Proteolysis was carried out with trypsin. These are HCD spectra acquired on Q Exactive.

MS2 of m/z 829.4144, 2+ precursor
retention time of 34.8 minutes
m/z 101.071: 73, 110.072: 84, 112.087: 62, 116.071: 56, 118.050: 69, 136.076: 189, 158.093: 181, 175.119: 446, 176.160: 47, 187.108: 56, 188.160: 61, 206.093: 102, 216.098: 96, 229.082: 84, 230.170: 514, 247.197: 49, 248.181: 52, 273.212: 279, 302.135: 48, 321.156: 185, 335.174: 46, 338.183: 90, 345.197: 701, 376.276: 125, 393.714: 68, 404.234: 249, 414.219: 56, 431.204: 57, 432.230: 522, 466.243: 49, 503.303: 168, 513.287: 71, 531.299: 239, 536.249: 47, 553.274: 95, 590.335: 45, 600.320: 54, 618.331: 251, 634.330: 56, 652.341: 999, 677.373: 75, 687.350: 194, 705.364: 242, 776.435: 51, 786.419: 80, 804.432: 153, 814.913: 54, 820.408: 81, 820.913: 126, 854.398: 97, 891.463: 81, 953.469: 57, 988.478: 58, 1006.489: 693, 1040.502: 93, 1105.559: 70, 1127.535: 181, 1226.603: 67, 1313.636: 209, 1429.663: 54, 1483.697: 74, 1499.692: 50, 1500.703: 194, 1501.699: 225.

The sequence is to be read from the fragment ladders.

The precursor at m/z 829.4144 with charge 2+ has a neutral mass of 1656.814 Da.

y-ion ladder, read starting at the C-terminus, from H2O plus a proton (19.018):
y1 175.119: +156.101 = R
y2 338.183: +163.064 = Y
y3 466.243: +128.060 = Q
y4 553.274: +87.031 = S
y5 652.341: +99.067 = V
y7 854.398: +202.057 = possibly D + S
y8 953.469: +99.071 = V
y9 1040.502: +87.033 = S
y10 1127.535: +87.033 = S
y11 1226.603: +99.068 = V
y12 1313.636: +87.033 = S
How far from the last y ion to MH+? 344.19 = D with the terminal +229.16

b ladder, starting at 1.007 for a proton, read from the N-terminus:
b1 345.197: +344.190 = D with the terminal +229.16
b2 432.230: +87.033 = S
b3 531.299: +99.069 = V
b4 618.331: +87.032 = S
b5 705.364: +87.033 = S
b6 804.432: +99.068 = V
b7 891.463: +87.031 = S
b8 1006.489: +115.026 = D
b9 1105.559: +99.070 = V

Spectrum assigned to [TMT6plex]-DSVSSVSDVSQYR (calc. 1656.816 Da).

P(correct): 0.99
Ion assignments:
m/z 101.071: Q immonium
m/z 112.087: R-NH3 immonium
m/z 136.076: Y immonium
m/z 158.093: y1-NH3
m/z 175.119: y1
m/z 187.108: int. SV
m/z 216.098: int. SQ
m/z 230.170: intact tag
m/z 302.135: int. VSD
m/z 321.156: y2-NH3
m/z 338.183: y2
m/z 345.197: b1
m/z 404.234: a2
m/z 414.219: b2-H2O
m/z 432.230: b2
m/z 466.243: y3
m/z 503.303: a3
m/z 513.287: b3-H2O
m/z 531.299: b3
m/z 536.249: y4-NH3
m/z 553.274: y4
m/z 590.335: a4
m/z 600.320: b4-H2O
m/z 618.331: b4
m/z 634.330: y5-H2O
m/z 652.341: y5
m/z 677.373: a5
m/z 687.350: b5-H2O
m/z 705.364: b5
m/z 776.435: a6
m/z 786.419: b6-H2O
m/z 804.432: b6
m/z 820.408: p-H2O^2
m/z 820.913: p-H2O^2+i
m/z 854.398: y7
m/z 891.463: b7
m/z 953.469: y8
m/z 988.478: b8-H2O
m/z 1006.489: b8
m/z 1040.502: y9
m/z 1105.559: b9
m/z 1127.535: y10
m/z 1226.603: y11
m/z 1313.636: y12